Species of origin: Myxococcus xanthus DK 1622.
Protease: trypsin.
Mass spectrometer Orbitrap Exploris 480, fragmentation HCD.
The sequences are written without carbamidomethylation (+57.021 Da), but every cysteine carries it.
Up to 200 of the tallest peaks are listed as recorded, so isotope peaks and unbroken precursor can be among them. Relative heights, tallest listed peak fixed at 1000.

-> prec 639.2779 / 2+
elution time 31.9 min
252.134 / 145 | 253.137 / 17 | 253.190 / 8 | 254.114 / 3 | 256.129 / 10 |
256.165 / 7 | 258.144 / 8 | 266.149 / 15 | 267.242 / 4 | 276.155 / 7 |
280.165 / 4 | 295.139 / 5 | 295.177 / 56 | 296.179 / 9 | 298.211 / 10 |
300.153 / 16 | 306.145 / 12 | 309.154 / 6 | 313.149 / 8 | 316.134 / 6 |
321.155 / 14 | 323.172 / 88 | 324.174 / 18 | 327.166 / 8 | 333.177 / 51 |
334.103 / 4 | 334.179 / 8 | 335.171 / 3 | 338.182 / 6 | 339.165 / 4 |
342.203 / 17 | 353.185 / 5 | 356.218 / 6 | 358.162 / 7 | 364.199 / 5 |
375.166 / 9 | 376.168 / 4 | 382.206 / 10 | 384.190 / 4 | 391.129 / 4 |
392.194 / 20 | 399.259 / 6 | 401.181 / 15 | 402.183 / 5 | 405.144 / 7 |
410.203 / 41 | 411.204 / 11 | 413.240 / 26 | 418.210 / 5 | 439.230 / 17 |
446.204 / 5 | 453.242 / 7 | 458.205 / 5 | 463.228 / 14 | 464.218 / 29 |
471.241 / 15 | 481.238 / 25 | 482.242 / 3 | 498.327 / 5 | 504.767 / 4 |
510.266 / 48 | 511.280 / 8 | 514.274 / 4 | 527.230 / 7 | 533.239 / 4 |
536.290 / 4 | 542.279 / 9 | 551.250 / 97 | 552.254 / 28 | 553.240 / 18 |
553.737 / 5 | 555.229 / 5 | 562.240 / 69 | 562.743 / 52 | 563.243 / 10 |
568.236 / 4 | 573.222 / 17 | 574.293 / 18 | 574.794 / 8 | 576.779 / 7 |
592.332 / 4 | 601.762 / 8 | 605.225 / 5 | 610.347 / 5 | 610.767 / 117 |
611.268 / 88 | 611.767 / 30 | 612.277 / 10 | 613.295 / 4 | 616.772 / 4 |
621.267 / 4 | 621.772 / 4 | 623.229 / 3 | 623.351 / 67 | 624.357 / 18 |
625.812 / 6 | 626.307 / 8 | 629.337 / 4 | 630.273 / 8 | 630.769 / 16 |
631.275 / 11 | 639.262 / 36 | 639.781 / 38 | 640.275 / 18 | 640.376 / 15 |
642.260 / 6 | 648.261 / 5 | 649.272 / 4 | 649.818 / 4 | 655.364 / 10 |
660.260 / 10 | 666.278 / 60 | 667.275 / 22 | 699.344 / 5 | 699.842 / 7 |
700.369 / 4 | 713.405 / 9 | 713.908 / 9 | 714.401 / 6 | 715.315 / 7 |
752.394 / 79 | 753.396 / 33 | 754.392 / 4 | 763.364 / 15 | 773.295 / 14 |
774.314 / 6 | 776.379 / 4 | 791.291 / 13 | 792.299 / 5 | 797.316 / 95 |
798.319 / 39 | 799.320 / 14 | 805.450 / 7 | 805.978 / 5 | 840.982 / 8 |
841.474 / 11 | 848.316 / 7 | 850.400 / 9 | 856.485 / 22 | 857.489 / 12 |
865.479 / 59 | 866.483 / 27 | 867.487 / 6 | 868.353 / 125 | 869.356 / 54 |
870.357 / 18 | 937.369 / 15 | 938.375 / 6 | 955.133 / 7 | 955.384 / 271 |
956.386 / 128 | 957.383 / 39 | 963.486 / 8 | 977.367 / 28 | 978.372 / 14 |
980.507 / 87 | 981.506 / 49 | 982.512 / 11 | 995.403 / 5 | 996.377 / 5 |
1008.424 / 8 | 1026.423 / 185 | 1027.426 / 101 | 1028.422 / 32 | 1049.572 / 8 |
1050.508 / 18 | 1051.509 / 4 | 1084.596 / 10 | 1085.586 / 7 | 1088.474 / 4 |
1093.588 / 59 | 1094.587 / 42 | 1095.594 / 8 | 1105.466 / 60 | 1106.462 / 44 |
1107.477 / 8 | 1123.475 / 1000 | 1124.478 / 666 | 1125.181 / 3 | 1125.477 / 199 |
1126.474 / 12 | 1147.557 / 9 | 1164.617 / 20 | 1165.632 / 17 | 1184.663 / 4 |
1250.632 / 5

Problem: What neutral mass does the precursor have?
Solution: First m/z − 1.00728, then × 2: 1276.541 Da.

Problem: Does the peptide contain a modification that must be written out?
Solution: No, nothing to report.

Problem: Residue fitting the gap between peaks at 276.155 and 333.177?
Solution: The gap equals 57.022 and corresponds to glycine (G), which has a residue mass of 57.021.

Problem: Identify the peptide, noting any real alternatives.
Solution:
  GPPASAMDSMGEK (99%)

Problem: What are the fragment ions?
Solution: 252.134 is b3, 253.137 is b3 13C, 256.129 is int. PAS, 258.144 is y2-H2O, 266.149 is int. PPA, 276.155 is y2, 295.177 is a4, 296.179 is a4 13C, 323.172 is b4, 324.174 is b4 13C, 327.166 is int. PASA, 333.177 is y3, 334.179 is y3 13C, 382.206 is a5, 391.129 is int. DSMG, 392.194 is b5-H2O, 405.144 is int. SAMD, 410.203 is b5, 411.204 is b5 13C, 446.204 is y4-H2O, 453.242 is a6, 458.205 is int. PASAM, 463.228 is b6-H2O, 464.218 is y4, 481.238 is b6, 482.242 is b6 13C, 533.239 is y5-H2O, 551.250 is y5, 552.254 is y5 13C, 553.240 is y11-H2O 2+, 553.737 is y11-H2O 2+ 13C, 562.240 is y11 2+, 562.743 is y11 2+ 13C, 563.243 is y11 2+ 13C2, 601.762 is y12-H2O 2+, 610.767 is y12 2+, 611.268 is y12 2+ 13C, 611.767 is y12 2+ 13C2, 630.273 is precursor-H2O 2+, 630.769 is precursor-NH3 2+, 631.275 is precursor-NH3 2+ 13C, 648.261 is y6-H2O, 666.278 is y6, 667.275 is y6 13C, 797.316 is y7, 798.319 is y7 13C, 799.320 is y7 13C2, 868.353 is y8, 869.356 is y8 13C, 870.357 is y8 13C2, 937.369 is y9-H2O, 938.375 is y9-H2O 13C, 955.384 is y9, 956.386 is y9 13C, 957.383 is y9 13C2, 1026.423 is y10, 1027.426 is y10 13C, 1028.422 is y10 13C2, 1105.466 is y11-H2O, 1106.462 is y11-H2O 13C, 1123.475 is y11, 1124.478 is y11 13C, 1125.477 is y11 13C2, 1126.474 is y11 13C3

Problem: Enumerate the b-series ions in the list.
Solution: b3, b4, b5 and b6.